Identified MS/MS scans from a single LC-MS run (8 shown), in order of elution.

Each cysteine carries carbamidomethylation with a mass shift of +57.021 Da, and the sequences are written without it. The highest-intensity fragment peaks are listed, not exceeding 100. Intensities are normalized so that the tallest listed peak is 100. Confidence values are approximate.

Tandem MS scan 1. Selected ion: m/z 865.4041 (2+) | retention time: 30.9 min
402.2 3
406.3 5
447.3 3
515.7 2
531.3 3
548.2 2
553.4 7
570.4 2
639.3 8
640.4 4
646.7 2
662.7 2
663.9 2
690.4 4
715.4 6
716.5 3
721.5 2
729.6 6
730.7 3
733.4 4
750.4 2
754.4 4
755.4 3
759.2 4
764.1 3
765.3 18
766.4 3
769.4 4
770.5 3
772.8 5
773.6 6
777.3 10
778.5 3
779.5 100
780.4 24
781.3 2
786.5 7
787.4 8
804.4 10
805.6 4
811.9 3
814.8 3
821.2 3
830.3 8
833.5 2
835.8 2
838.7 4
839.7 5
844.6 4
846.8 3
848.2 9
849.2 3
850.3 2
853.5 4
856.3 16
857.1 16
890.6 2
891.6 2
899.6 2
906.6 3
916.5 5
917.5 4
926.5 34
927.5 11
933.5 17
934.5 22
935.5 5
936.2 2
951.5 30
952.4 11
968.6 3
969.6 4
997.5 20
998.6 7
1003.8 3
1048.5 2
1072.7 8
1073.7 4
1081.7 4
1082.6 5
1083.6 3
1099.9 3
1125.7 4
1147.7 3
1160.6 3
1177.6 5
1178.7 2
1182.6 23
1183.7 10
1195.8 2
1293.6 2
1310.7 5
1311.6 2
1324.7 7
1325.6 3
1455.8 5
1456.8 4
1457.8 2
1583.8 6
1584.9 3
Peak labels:
mz,ion
406.3,y(3) +MQK
553.4,y(4) +F
779.5,y(6) +PE
926.5,y(7) +F
997.5,y(8) +A
1125.7,y(9) +Q
1182.6,y(10) +G
1310.7,y(11) +Q
548.2,b(5)
733.4,b(7) +GQ
804.4,b(8) +A
951.5,b(9) +F
1048.5,b(10) +P
1177.6,b(11) +E
1324.7,b(12) +F
1455.8,b(13) +M
1583.8,b(14) +Q
402.2,b(4)-H2O
531.3,b(5)-NH3
715.4,b(7)-H2O
786.5,b(8)-H2O
787.4,b(8)-NH3
933.5,b(9)-H2O
934.5,b(9)-NH3
1160.6,b(11)-NH3
856.3,p-H2O^2
780.4,y(6) M+1
927.5,y(7) M+1
935.5,b(9)-NH3 M+1
952.4,b(9) M+1
998.6,y(8) M+1
1178.7,b(11) M+1
1183.7,y(10) M+1
1311.6,y(11) M+1
1325.6,b(12) M+1
1456.8,b(13) M+1
1584.9,b(14) M+1
Candidate: GQSFQGQAFPEFMQK, probability 0.99
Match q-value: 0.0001
Residues the ladder does not order: G1-F4

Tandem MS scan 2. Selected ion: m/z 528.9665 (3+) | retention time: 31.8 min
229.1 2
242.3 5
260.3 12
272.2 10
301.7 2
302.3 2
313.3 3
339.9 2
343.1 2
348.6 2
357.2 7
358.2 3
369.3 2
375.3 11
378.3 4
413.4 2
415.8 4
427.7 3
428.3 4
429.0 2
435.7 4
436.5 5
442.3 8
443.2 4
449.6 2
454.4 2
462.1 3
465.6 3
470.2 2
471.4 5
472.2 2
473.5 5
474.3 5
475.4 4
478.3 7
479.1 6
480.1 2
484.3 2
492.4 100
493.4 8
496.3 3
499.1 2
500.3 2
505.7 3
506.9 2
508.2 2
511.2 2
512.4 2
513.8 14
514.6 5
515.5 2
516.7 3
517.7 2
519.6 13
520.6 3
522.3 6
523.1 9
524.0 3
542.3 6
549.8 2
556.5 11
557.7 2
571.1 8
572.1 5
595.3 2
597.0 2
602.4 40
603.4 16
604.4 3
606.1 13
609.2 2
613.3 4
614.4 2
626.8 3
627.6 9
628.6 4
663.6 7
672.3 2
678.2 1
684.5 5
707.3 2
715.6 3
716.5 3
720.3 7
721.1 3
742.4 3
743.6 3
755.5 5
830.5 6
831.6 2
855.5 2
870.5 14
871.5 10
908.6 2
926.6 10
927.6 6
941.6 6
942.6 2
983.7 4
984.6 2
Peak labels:
mz,ion
260.3,y(2) +LK
375.3,y(3) +D
474.3,y(4) +V
602.4,y(6) +AG
715.6,y(7) +I
830.5,y(8) +D
415.8,y(8)^2
313.3,b(3) +KIA
442.3,b(4) +E
684.5,b(6) +EL
755.5,b(7) +A
378.3,b(7)^2
870.5,b(8) +D
983.7,b(9) +I
492.4,b(9)^2
556.5,b(11)^2 +AG
606.1,b(12)^2 +V
357.2,y(3)-H2O
523.1,p-H2O^3
603.4,y(6) M+1
831.6,y(8) M+1
984.6,b(9) M+1
Candidate: KIAEELADIAGVDLK, probability 0.99
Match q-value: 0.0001
Residues the ladder does not order: K1-A3, E5-L6, A10-G11, L14-K15

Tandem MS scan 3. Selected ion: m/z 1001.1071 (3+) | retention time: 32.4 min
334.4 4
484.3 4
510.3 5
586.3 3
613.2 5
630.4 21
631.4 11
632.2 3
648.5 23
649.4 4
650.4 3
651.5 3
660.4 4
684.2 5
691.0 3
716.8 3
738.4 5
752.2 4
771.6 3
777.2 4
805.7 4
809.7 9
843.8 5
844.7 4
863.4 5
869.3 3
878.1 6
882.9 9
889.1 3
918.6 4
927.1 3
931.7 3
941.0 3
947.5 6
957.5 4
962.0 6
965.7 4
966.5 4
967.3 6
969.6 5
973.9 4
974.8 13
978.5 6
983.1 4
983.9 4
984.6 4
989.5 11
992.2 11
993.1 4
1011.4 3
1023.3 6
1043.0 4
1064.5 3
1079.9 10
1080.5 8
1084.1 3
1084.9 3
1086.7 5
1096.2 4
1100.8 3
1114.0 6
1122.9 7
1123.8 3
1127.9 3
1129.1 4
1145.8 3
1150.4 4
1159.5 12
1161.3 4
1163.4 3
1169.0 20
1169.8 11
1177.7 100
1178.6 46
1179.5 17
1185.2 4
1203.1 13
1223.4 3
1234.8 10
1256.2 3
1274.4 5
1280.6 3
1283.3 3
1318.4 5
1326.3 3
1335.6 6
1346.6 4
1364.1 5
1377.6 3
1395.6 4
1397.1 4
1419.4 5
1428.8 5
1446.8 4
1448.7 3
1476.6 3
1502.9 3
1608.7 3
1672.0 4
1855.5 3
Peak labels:
mz,ion
510.3,y(4)
684.2,y(6) +SS
1223.4,y(11)
1280.6,y(12) +G
1395.6,y(13) +D
927.1,y(17)^2
1079.9,y(20)^2 +SAF
1129.1,y(21)^2 +V
1177.7,y(22)^2 +P
648.5,b(6)
1159.5,b(22)^2
1203.1,b(23)^2 +S
1377.6,y(13)-H2O
992.2,y(18)-NH3^2
630.4,b(6)-H2O
984.6,b(10)-H2O
1169.0,y(22)-NH3^2 or y(22)-H2O^2
631.4,b(6)-H2O M+1
649.4,b(6) M+1
Candidate: FEGNSIPVSAFVDNEDGTYM[+15.9949]AGSSAYEK, probability 0.90
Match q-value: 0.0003
Organism: Eubacterium limosum
Residues the ladder does not order: F1-I6, S9-F11, V12-E15, T18-G22, A25-K28

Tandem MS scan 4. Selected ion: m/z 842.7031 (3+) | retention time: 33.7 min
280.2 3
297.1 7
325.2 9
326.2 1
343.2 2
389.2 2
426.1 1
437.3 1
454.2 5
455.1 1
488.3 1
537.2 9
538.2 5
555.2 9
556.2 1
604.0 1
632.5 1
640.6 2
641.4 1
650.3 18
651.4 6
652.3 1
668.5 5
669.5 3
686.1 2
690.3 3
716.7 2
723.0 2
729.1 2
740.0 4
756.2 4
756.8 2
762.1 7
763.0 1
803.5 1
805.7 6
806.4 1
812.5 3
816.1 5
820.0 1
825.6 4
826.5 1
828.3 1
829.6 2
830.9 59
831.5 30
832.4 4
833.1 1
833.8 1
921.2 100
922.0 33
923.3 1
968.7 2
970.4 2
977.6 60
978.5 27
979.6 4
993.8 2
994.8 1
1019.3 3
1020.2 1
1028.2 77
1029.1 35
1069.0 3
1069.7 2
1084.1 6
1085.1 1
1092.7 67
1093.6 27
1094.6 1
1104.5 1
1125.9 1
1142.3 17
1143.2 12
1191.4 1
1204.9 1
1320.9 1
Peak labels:
mz,ion
740.0,y(13)^2
805.7,y(14)^2 +M
537.2,y(14)^3
921.2,y(16)^2 +CA
977.6,y(17)^2 +I
1028.2,y(18)^2 +T
1092.7,y(19)^2 +E
1142.3,y(20)^2 +V
325.2,b(3)-H2O
454.2,b(4)-H2O
555.2,b(5)-H2O or y(15)-H2O^3
455.1,b(4)-H2O M+1
Candidate: ENVETICAMVVEESGMGNYEHK, probability 0.90
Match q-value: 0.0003
Residues the ladder does not order: E1-N2, C7-A8, V10-K22

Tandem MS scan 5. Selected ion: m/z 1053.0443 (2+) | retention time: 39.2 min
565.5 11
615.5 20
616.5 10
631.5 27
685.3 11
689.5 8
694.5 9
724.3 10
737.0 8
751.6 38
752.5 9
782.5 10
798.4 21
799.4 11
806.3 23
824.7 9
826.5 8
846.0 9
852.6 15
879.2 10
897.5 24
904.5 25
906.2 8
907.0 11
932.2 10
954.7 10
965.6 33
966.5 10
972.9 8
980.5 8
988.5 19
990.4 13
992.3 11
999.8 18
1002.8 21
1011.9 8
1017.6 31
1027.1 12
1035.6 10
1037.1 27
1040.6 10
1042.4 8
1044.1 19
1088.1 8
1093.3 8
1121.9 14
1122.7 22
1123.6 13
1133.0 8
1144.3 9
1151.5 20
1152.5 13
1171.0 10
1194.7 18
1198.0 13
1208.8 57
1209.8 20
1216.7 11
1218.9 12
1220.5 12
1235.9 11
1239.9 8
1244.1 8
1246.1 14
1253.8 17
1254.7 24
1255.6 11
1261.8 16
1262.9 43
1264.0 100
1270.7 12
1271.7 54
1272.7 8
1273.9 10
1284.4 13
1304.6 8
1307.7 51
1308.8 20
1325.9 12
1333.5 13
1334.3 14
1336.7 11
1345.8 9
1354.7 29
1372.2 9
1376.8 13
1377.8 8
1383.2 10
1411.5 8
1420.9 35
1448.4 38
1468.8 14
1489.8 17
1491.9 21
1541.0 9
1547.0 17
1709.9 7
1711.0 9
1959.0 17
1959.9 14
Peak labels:
mz,ion
565.5,y(5)
694.5,y(6) +E
751.6,y(7) +G
852.6,y(8) +T
965.6,y(9) +L
1151.5,y(11) +SV
1208.8,y(12) +G
1307.7,y(13) +V
1420.9,y(14) +I
1491.9,y(15) +A
685.3,b(7)
798.4,b(8) +I
897.5,b(9) +V
954.7,b(10) +G
1253.8,b(13) +SVL
1354.7,b(14) +T
1541.0,b(16) +GE
1959.0,b(20)
1122.7,b(12)-H2O
1336.7,b(14)-H2O
1044.1,p-H2O^2
752.5,y(7) M+1
799.4,b(8) M+1
966.5,y(9) M+1
1152.5,y(11) M+1
1209.8,y(12) M+1
1308.8,y(13) M+1
1959.9,b(20) M+1
Candidate: DQDGVVAIVGSVLTGESM[+15.9949]AIK, probability 0.99
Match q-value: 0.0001
Residues the ladder does not order: D1-V6, S11-V12, S17-I20

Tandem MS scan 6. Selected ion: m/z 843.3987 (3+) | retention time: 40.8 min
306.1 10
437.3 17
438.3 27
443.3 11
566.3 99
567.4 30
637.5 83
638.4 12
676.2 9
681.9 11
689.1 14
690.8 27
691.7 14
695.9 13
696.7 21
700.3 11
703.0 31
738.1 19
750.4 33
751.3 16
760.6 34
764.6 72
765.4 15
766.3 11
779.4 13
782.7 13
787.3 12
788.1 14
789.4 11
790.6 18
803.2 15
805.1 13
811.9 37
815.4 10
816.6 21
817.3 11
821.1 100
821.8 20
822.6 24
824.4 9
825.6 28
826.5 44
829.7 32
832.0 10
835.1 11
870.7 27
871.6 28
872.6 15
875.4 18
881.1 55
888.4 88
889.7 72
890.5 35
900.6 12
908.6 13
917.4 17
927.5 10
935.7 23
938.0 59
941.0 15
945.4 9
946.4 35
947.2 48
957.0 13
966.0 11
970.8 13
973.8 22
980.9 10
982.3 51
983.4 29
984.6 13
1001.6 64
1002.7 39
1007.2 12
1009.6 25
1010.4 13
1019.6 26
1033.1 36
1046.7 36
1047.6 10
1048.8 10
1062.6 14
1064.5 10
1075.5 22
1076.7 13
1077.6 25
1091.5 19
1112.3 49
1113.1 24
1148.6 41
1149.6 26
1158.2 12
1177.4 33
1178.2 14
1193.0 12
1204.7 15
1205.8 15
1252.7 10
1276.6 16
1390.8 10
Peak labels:
mz,ion
306.1,y(2) +MR
437.3,y(3) +M
566.3,y(4) +E
637.5,y(5) +A
750.4,y(6) +I
908.6,y(8) +SA
1009.6,y(9) +T
1252.7,y(11) +NE
690.8,y(12)^2 +Q
764.6,y(13)^2 +F
821.1,y(14)^2 +L
870.7,y(15)^2 +V
1077.6,y(19)^2
676.2,b(6)
789.4,b(7) +L
888.4,b(8) +V
1001.6,b(9) +L
1148.6,b(10) +F
1276.6,b(11) +Q
1390.8,b(12) +N
695.9,b(12)^2
760.6,b(13)^2 +E
889.7,b(16)^2 +TSA
946.4,b(17)^2 +I
982.3,b(18)^2 +A
1046.7,b(19)^2 +E
1112.3,b(20)^2 +M
1177.4,b(21)^2 +M
881.1,b(16)-H2O^2
567.4,y(4) M+1
638.4,y(5) M+1
751.3,y(6) M+1
1002.7,b(9) M+1
1010.4,y(9) M+1
1149.6,b(10) M+1
Candidate: TLCEGDLVLFQNETSAIAEMMR, probability 0.99
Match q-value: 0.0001
Organism: Eubacterium limosum
Residues the ladder does not order: T1-C3, E4-D6, S15-A16

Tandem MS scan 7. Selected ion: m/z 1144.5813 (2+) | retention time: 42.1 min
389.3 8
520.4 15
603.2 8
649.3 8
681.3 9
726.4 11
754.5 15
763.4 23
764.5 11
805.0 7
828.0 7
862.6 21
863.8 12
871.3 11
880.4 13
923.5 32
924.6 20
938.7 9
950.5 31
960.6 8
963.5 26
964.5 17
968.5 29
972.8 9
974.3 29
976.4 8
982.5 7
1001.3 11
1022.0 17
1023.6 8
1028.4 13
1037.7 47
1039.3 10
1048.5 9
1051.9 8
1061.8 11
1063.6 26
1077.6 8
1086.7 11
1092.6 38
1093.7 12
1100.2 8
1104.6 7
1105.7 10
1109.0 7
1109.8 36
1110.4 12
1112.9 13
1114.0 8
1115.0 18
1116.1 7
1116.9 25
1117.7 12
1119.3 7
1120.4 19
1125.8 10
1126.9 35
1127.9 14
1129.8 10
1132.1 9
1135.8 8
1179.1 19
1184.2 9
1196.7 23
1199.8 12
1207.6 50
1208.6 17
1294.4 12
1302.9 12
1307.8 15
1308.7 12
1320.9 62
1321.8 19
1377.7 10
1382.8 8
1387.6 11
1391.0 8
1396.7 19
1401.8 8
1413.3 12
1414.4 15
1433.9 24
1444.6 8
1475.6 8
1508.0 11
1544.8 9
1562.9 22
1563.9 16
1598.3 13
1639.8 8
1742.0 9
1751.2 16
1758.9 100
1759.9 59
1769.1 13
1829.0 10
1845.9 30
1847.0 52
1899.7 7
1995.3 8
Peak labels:
mz,ion
389.3,y(3) +IEK
520.4,y(4) +M
649.3,y(5) +E
763.4,y(6) +N
862.6,y(7) +V
963.5,y(8) +T
1092.6,y(9) +E
1207.6,y(10) +D
1320.9,y(11) +L
1433.9,y(12) +I
1562.9,y(13) +E
1758.9,y(15) +PV
1845.9,y(16) +S
923.5,y(16)^2
1037.7,y(18)^2 +EV
726.4,b(7)
968.5,b(9) +EI
1196.7,b(11) +LD
1639.8,b(15)
1769.1,b(16) +E
1544.8,y(13)-H2O
1742.0,y(15)-NH3
1829.0,y(16)-NH3
950.5,b(9)-H2O
1063.6,b(10)-H2O
1307.8,b(12)-H2O
1508.0,b(14)-H2O
1135.8,p-H2O^2
764.5,y(6) M+1
964.5,y(8) M+1
1093.7,y(9) M+1
1208.6,y(10) M+1
1308.7,b(12)-H2O M+1
1321.8,y(11) M+1
1563.9,y(13) M+1
1759.9,y(15) M+1
Candidate: TIEVSPVEILDETVNEMIEK, probability 0.99
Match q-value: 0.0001
Residues the ladder does not order: T1-I2, E3-V4, P6-V7, I18-K20

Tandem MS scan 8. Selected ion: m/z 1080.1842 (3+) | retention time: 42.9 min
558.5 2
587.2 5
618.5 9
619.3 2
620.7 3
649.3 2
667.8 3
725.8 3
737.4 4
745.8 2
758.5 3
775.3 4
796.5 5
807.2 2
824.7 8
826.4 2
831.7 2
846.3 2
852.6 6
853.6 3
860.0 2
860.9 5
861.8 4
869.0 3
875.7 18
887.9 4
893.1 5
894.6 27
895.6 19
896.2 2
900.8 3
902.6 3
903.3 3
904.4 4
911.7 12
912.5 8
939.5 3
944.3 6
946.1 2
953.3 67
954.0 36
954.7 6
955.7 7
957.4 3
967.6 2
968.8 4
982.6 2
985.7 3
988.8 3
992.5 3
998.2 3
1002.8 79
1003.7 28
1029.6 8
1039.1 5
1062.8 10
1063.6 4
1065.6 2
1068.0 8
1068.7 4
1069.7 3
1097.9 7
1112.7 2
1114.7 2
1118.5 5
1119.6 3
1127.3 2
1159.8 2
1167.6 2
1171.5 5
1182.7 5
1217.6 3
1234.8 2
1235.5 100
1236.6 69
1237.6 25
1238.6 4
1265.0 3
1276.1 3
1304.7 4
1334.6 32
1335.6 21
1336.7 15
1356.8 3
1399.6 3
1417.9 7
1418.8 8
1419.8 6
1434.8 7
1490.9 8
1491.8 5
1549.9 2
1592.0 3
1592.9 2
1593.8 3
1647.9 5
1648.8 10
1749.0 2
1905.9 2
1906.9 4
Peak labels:
mz,ion
894.6,y(8)
1235.5,y(11) +PDE
618.5,y(11)^2
1334.6,y(12) +V
1490.9,y(14) +GV
796.5,y(15)^2 +T
911.7,y(17)^2 +MV
649.3,b(6)
1304.7,b(12)
1417.9,b(13) +L
1647.9,b(15) +MV
1749.0,b(16) +T
953.3,b(18)^2 +GV
1002.8,b(19)^2 +V
895.6,y(8) M+1
1236.6,y(11) M+1
1335.6,y(12) M+1
1491.8,y(14) M+1
Candidate: YEEGAVENLLDALMVTGVVPDEGLFEEDGK, probability 0.90
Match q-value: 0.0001
Organism: Eubacterium limosum
Residues the ladder does not order: Y1-V6, E7-A12, M14-V15, G17-V18, P20-E22, G23-K30

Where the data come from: Source species: Eubacterium limosum. Sample conditions: strain: ATCC 8486; genome: CP019962.1; material: cells; treatment: gamma-butyrobetaine as growth substrate; dose: 50 mM; medium: defined anaerobic low salt medium. Cleaved with trypsin. Recorded on Orbitrap Fusion. Low-resolution MS/MS; allow 0.5 m/z on fragment masses.